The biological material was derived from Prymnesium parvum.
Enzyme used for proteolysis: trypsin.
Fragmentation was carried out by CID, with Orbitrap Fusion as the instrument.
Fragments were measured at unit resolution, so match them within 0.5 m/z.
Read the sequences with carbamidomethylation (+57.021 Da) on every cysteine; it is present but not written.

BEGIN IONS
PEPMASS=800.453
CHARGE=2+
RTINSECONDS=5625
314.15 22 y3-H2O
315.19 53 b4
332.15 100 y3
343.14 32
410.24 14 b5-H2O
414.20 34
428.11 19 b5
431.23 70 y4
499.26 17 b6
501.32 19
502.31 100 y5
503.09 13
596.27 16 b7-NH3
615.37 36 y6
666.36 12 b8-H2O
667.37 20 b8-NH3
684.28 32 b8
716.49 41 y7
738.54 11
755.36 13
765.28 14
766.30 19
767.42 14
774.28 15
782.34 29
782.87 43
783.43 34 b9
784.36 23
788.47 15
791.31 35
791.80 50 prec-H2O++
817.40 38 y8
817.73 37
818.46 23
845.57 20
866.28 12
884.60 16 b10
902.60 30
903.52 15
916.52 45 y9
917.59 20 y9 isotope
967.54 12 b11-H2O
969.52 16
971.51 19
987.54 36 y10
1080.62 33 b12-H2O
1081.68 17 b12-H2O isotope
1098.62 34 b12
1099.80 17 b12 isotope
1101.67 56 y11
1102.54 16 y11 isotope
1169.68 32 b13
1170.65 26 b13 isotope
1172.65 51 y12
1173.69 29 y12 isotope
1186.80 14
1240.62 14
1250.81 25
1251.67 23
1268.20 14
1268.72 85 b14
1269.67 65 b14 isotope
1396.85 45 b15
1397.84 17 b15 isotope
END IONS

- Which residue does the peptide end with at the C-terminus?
  K, lysine.

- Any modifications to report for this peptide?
  No.

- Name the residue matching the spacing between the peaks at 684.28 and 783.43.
  A gap of 99.15 fits valine (V), residue mass 99.07.

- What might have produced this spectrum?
  TAAALANAVTTLAVQGK
Conf.: high, 99%

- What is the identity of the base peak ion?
  m/z 502.31 is due to y5, that is, the last 5 residues (AVQGK), charge 1+.

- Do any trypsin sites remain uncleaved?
  The peptide contains none.

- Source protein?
  PX domain-containing protein (AB1Y20_007886, A0AB34IV09), residues 231 to 247.

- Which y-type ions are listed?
  y3, y4, y5, y6, y7, y8, y9, y10, y11 and y12.